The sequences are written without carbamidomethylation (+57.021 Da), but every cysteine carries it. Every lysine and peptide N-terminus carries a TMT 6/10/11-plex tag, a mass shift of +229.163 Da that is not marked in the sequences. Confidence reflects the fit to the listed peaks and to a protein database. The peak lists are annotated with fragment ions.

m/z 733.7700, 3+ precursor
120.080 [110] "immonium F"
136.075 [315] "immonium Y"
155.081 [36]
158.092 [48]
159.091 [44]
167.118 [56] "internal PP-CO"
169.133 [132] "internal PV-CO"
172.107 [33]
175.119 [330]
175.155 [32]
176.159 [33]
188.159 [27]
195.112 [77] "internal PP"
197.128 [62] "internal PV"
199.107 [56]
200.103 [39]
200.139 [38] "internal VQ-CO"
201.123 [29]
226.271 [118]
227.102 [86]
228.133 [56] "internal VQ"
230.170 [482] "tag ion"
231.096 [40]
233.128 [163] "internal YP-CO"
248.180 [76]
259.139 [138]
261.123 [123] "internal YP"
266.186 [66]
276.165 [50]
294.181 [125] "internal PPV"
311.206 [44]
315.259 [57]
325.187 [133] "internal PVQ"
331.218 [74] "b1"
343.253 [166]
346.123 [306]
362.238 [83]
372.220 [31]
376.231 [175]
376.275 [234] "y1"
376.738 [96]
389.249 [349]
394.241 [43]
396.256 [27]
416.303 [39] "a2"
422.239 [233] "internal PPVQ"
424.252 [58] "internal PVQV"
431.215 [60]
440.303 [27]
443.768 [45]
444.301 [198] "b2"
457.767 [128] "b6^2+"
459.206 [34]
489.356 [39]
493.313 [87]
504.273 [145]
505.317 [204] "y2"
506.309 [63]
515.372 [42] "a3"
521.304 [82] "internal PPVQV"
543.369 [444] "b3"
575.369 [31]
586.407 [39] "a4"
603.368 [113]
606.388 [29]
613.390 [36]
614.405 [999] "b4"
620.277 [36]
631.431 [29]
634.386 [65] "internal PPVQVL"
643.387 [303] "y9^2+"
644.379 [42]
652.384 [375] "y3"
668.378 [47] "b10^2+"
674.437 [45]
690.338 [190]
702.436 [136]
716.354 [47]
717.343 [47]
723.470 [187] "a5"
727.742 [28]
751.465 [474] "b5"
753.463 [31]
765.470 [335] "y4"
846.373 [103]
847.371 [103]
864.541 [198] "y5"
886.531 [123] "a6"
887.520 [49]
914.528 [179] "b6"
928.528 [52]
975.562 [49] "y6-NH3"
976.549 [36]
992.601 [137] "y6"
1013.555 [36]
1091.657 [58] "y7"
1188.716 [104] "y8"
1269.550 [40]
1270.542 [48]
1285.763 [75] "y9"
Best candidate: TLVAHYPPVQVLFEK
Estimated probability: 0.99
Mods: only the fixed ones; Elemental formula: C100[13C]8H169N21[15N]2O25; Calculated mass: 2198.2869 Da; Cleavages seen: 14 of 14; Neutral mass: 2198.288 Da; Order not shown by the fragments: none

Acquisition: The biological material was derived from Homo sapiens. Recorded for this sample: strain: SaOS-2; material: osteosarcoma cells; tmt mix: MST4 overexpression and empty vector control, three replicates each. Proteolysis was carried out with trypsin. Measured on Orbitrap Fusion (HCD).